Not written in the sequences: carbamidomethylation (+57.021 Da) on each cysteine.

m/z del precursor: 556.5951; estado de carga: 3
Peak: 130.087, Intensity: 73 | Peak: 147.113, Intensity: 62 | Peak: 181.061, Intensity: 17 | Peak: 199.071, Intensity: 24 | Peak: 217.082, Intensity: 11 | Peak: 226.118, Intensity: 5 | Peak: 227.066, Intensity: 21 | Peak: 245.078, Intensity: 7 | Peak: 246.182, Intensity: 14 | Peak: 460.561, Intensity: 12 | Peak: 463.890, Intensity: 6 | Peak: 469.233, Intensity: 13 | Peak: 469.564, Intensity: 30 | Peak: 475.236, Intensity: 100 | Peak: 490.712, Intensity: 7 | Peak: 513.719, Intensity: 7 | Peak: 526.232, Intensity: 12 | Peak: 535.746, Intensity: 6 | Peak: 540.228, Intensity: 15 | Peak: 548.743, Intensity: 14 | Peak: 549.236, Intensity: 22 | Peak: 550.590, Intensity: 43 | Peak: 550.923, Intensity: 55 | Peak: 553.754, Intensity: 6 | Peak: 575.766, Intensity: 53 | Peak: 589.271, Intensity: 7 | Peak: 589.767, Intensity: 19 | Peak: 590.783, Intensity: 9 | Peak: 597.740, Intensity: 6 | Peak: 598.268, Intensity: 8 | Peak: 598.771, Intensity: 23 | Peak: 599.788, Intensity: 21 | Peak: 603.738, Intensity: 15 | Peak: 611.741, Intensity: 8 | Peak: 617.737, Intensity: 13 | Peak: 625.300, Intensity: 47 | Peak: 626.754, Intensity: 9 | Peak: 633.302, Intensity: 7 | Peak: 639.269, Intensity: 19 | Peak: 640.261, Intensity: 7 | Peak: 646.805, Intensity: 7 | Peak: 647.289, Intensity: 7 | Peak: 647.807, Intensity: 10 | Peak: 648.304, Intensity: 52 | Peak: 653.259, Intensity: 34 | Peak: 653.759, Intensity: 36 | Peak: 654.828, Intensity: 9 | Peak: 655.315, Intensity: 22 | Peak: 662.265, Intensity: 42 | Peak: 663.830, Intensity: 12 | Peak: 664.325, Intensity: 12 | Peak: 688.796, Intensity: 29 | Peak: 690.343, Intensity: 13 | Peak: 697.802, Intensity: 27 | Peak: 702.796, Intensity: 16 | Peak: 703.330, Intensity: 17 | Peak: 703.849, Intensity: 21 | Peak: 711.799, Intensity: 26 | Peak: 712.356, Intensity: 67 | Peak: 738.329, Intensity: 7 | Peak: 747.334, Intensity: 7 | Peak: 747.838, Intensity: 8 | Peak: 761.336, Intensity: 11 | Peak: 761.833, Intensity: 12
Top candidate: unknown
Observed mass: 1666.763 Da

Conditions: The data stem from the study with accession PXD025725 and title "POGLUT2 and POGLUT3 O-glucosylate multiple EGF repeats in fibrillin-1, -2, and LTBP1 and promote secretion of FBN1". Sample species: Homo sapiens. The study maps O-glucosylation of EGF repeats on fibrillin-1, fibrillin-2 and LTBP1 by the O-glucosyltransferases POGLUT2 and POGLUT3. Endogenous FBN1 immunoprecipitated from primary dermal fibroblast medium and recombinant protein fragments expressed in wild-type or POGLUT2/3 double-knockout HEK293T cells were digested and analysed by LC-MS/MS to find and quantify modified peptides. Sample details: strain: HEK293T; material: recombinant protein purified from conditioned medium; genotype: wild type; protein: FBN1 C-terminal fragment. Digestion was done with trypsin. Spectra from Q Exactive, fragmentation method HCD.